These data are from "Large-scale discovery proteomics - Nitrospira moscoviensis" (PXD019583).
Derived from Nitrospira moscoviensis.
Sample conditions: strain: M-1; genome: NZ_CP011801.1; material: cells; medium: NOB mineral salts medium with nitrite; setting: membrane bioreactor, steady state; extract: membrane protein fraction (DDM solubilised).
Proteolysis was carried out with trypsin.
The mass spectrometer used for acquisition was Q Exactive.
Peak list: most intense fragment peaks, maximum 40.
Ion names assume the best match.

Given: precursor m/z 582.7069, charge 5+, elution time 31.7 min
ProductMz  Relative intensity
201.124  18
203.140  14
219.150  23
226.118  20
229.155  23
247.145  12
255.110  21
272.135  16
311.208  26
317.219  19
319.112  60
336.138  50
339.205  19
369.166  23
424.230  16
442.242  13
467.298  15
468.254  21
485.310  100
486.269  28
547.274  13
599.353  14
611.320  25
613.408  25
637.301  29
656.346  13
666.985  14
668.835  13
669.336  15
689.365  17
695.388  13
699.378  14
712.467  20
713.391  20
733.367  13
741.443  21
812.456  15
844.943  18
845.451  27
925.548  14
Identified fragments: no assignments
Putative IDs: no peptide assigned
Neutral mass: 2908.498 Da